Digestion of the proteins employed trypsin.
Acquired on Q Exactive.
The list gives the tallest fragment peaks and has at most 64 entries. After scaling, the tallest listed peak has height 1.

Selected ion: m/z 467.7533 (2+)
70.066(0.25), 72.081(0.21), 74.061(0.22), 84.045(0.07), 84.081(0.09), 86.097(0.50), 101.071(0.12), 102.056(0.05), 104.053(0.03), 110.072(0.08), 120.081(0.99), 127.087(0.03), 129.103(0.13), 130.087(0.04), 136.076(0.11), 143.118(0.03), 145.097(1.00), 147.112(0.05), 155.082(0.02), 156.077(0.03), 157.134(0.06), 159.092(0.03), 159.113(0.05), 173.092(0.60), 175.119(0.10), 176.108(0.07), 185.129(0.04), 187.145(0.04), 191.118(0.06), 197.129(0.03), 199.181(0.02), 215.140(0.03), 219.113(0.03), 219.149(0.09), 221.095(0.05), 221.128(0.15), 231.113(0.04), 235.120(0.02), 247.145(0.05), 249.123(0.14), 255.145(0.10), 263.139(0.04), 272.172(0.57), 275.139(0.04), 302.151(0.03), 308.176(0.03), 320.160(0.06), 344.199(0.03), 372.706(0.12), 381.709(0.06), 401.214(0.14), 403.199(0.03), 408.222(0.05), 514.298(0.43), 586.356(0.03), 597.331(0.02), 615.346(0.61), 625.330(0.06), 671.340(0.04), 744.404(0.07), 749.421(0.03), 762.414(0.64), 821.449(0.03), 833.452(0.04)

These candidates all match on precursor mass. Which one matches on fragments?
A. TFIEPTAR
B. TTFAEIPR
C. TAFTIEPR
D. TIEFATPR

Option: C; peptide: TAFTIEPR. The matched b and y ions number 3 for A, 4 for B, 11 for C and 4 for D.

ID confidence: 0.99
Assignments:
m/z 70.066: imm. P
m/z 74.061: a1+
m/z 84.045: imm. E-H2O
m/z 86.097: imm. L/I
m/z 102.056: imm. E
m/z 120.081: imm. F
m/z 145.097: a2+
m/z 155.082: b2-H2O+
m/z 173.092: b2+
m/z 175.119: y1+
m/z 187.145: int. TI-CO
m/z 191.118: int. AF-CO
m/z 197.129: int. TI-H2O
m/z 215.140: int. TI
m/z 219.113: int. AF
m/z 221.128: int. FT-CO
m/z 231.113: int. FT-H2O
m/z 249.123: int. FT
m/z 255.145: y2-NH3+
m/z 272.172: y2+
m/z 302.151: b3-H2O+
m/z 308.176: y5++
m/z 320.160: b3+
m/z 372.706: y6-H2O++
m/z 381.709: y6++
m/z 401.214: y3+
m/z 403.199: b4-H2O+
m/z 408.222: y7-H2O++
m/z 514.298: y4+
m/z 597.331: y5-H2O+
m/z 615.346: y5+
m/z 744.404: y6-H2O+
m/z 762.414: y6+
m/z 833.452: y7+